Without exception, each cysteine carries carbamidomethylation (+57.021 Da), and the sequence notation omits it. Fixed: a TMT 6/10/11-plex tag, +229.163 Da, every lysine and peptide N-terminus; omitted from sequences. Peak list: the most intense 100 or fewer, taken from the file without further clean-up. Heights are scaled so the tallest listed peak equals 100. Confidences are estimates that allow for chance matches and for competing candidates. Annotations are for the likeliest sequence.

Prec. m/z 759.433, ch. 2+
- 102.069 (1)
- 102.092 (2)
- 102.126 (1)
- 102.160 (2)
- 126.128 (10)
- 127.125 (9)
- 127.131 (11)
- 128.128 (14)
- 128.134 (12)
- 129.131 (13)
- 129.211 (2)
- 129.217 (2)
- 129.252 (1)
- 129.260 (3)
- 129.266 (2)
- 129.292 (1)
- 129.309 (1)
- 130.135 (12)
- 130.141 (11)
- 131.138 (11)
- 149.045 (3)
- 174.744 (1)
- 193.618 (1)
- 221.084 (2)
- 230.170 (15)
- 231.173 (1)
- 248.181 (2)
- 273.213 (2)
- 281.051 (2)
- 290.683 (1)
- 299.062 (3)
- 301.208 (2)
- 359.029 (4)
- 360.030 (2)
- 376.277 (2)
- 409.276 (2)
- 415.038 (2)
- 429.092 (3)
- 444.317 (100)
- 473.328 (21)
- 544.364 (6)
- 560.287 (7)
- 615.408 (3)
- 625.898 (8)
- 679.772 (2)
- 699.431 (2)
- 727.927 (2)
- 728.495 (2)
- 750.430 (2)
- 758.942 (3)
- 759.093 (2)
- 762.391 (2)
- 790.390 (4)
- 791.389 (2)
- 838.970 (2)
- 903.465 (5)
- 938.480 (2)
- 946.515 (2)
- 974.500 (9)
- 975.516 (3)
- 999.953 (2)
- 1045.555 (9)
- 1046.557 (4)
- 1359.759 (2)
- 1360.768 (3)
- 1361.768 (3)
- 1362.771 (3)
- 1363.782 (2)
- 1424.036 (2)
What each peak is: 376.28 [y1+ +K] | 473.33 [y2+ +P] | 544.36 [y3+ +A] | 615.41 [y4+ +A] | 728.50 [y5+ +L] | 301.21 [b1+ +A] | 560.29 [b4+ +GSD] | 790.39 [b6+ +TE] | 903.47 [b7+ +L] | 974.50 [b8+ +A] | 1045.56 [b9+ +A] | 273.21 [a1+] | 762.39 [a6+] | 750.43 [prec-H2O++] | 230.17 [intact tag] | 126.13 [tag reporter] | 127.13 [tag reporter] | 127.13 [tag reporter] | 128.13 [tag reporter] | 128.13 [tag reporter] | 129.13 [tag reporter] | 130.14 [tag reporter] | 130.14 [tag reporter] | 131.14 [tag reporter] | 231.17 [intact tag M+1] | 791.39 [b6+ M+1] | 1046.56 [b9+ M+1]
Top hit: AGSDTELAAPK
Conf.: 99%
PTMs: only the fixed ones; Elemental formula: C60[13C]8H114N14[15N]2O22; Theoretical neutral mass: 1516.8503 Da; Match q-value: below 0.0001; Species: Rattus norvegicus

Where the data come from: Organism(s): Rattus norvegicus. Conditions of this sample: strain: INS-1E; material: cell lysate; medium: Krebs-Ringer bicarbonate HEPES buffer; multiplexed conditions: high glucose 16.7 mM and low glucose 2.5 mM at 5, 30 and 60 min. Enzymatic digestion was performed using trypsin. Instrument: LTQ Orbitrap Elite.